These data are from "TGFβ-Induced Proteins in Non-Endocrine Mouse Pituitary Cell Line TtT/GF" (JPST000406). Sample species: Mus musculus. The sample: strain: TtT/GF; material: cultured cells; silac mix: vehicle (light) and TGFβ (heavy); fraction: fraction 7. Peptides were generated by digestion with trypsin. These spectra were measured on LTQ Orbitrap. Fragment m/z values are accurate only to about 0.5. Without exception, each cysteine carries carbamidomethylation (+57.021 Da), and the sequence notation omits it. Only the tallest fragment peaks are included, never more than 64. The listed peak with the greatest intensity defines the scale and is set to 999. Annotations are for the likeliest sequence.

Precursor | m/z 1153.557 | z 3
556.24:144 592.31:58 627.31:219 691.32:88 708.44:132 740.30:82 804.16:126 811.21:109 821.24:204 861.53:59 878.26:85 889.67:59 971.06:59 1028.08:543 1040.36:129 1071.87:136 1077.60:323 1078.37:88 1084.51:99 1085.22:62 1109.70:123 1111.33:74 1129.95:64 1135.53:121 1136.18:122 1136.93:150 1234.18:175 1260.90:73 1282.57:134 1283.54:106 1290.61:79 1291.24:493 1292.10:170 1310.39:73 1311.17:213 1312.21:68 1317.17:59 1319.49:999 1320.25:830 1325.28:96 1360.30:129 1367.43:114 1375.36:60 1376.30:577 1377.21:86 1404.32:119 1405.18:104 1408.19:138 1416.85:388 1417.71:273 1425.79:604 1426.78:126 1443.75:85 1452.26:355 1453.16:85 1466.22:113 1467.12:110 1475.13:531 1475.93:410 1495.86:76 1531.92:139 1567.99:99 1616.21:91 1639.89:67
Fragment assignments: 556.24 is y4 | 592.31 is b6-NH3 | 627.31 is y5 | 691.32 is b7-NH3 | 708.44 is b7 | 740.30 is y6 | 811.21 is y7 | 861.53 is b9-NH3 | 889.67 is y16(2+) | 971.06 is y17(2+) | 1028.08 is y18(2+) | 1040.36 is y9 | 1077.60 is y30(3+) | 1084.51 is y19(2+) | 1111.33 is y10 | 1135.53 is a12 | 1234.18 is y22(2+) | 1260.90 is b24(2+) | 1291.24 is y23(2+) | 1319.49 is y24(2+) | 1360.30 is b26(2+) | 1376.30 is y25(2+) | 1416.85 is b27(2+) | 1425.79 is y26(2+) | 1452.26 is b28(2+) | 1466.22 is y27-H2O(2+) | 1475.13 is y27(2+) | 1495.86 is b29(2+) | 1531.92 is y28(2+) | 1616.21 is y30(2+) | 1639.89 is b31(2+)
Sequences that fit: {"NNPAIVVIGNNGQINYDHQNDGATQALASCQR(+6)": "99%"}
Formula: C136[13C]6H226N48O51S
Theoretical neutral mass: 3457.6489 Da